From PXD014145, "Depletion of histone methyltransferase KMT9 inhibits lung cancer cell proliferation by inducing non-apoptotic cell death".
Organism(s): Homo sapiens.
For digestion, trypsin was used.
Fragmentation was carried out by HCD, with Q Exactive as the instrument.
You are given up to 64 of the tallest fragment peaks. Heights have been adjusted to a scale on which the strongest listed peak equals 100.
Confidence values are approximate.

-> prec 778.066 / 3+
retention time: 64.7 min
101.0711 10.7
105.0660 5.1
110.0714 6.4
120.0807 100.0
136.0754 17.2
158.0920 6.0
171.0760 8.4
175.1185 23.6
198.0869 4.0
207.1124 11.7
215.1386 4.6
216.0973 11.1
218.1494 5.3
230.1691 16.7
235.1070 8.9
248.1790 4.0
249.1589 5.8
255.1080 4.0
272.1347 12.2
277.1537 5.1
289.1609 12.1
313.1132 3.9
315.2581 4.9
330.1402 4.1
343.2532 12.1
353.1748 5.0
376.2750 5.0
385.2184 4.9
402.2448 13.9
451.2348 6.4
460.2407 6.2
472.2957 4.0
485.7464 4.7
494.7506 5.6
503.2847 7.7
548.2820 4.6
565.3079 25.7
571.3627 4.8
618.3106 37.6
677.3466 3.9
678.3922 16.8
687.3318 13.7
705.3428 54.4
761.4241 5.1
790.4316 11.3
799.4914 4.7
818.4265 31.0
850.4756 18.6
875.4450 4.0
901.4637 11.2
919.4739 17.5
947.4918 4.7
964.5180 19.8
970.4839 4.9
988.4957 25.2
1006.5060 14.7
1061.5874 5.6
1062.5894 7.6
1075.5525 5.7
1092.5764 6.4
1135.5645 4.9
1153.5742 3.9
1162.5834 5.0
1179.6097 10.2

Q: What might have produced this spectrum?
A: (+229.16)-LC(+57.02)DSLTSFSQNATLYLNR
Confidence: near certain
Lower-ranked matches: none

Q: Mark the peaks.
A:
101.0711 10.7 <imm Q>
105.0660 5.1 <none>
110.0714 6.4 <none>
120.0807 100.0 <imm F>
136.0754 17.2 <imm Y>
158.0920 6.0 <y1-NH3+>
171.0760 8.4 <none>
175.1185 23.6 <y1+>
198.0869 4.0 <SQ-H2O internal>
207.1124 11.7 <SF-CO internal>
215.1386 4.6 <LT internal>
216.0973 11.1 <SQ internal>
218.1494 5.3 <none>
230.1691 16.7 <intact tag>
235.1070 8.9 <SF internal>
248.1790 4.0 <none>
249.1589 5.8 <LY-CO internal>
255.1080 4.0 <none>
272.1347 12.2 <y2-NH3+>
277.1537 5.1 <LY internal>
289.1609 12.1 <y2+>
313.1132 3.9 <none>
315.2581 4.9 <a1+>
330.1402 4.1 <SQN internal>
343.2532 12.1 <b1+>
353.1748 5.0 <none>
376.2750 5.0 <none>
385.2184 4.9 <y3-NH3+>
402.2448 13.9 <y3+>
451.2348 6.4 <none>
460.2407 6.2 <none>
472.2957 4.0 <none>
485.7464 4.7 <none>
494.7506 5.6 <none>
503.2847 7.7 <b2+>
548.2820 4.6 <y4-NH3+>
565.3079 25.7 <y4+>
571.3627 4.8 <none>
618.3106 37.6 <b3+>
677.3466 3.9 <a4+>
678.3922 16.8 <y5+>
687.3318 13.7 <b4-H2O+>
705.3428 54.4 <b4+>
761.4241 5.1 <y6-H2O+>
790.4316 11.3 <a5+>
799.4914 4.7 <none>
818.4265 31.0 <b5+>
850.4756 18.6 <y7+>
875.4450 4.0 <none>
901.4637 11.2 <b6-H2O+>
919.4739 17.5 <b6+>
947.4918 4.7 <y8-NH3+>
964.5180 19.8 <y8+>
970.4839 4.9 <none>
988.4957 25.2 <b7-H2O+>
1006.5060 14.7 <b7+>
1061.5874 5.6 <none>
1062.5894 7.6 <none>
1075.5525 5.7 <y9-NH3+>
1092.5764 6.4 <y9+>
1135.5645 4.9 <b8-H2O+>
1153.5742 3.9 <b8+>
1162.5834 5.0 <y10-NH3+>
1179.6097 10.2 <y10+>

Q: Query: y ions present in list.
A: y1, y2, y3, y4, y5, y7, y8, y9 and y10.

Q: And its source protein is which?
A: Gem-associated protein 4 (GEMIN4, P57678), residues 348 to 365.